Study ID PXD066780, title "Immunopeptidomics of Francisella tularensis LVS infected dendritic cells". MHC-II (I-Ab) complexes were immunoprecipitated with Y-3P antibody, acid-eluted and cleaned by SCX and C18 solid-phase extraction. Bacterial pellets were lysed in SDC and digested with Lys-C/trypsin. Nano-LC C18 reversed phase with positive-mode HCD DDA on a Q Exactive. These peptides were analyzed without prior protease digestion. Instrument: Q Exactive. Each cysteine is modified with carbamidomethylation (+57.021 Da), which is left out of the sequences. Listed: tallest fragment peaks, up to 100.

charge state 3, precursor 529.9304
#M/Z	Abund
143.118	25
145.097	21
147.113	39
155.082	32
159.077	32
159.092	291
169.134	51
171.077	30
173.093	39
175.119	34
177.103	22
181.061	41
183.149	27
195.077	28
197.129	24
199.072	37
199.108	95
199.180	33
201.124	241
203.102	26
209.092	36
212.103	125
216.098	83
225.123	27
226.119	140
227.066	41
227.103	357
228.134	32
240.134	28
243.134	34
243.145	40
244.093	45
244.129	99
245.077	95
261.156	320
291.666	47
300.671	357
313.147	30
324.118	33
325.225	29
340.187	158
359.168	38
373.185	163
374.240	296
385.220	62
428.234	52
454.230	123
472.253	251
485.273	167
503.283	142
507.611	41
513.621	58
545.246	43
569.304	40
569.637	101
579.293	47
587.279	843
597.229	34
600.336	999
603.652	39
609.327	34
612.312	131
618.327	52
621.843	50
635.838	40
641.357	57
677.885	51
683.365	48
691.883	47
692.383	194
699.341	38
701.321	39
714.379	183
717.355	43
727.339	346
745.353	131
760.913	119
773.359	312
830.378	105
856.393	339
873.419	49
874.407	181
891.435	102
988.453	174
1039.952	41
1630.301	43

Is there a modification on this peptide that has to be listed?
No, nothing to report.

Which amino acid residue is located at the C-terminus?
Lysine (K)

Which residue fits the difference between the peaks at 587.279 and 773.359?
The gap equals 186.080 and corresponds to tryptophan (W), which has a residue mass of 186.079.

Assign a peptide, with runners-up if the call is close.
DIRSDWTNPEINK
Match confidence: very strong

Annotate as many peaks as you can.
- y1+, 147.113
- y2+, 261.156
- y3+, 374.240
- y4+, 503.283
- y5+, 600.336
- y5++, 300.671
- y6+, 714.379
- b3+, 385.220
- b4+, 472.253
- b5+, 587.279
- b6+, 773.359
- b7+, 874.407
- b8+, 988.453
- y2-H2O+, 243.145
- y2-NH3+, 244.129
- y4-H2O+, 485.273
- y5-H2O++, 291.666
- b7-H2O+, 856.393
- a2+, 201.124
- int PE-CO, 199.108
- int PE-H2O, 209.092
- int NP, 212.103
- int TN, 216.098
- int EI-H2O, 225.123
- int PE, 227.103
- int IN, 228.134
- int EI, 243.134
- int PEI, 340.187
- int RSD, 359.168
- int NPEI, 454.230
- int RSDW, 545.246
- imm W, 159.092

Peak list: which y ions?
y1, y2, y3, y4, y5 and y6.

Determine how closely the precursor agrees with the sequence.
The error is +0.3 ppm, given a calculated m/z of 529.9302.

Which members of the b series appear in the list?
b3, b4, b5, b6, b7 and b8.

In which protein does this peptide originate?
ER membrane protein complex subunit 8 (Emc8, O70378, Mus musculus), residues 189 to 201 (not unique: other genes encoding it, 1).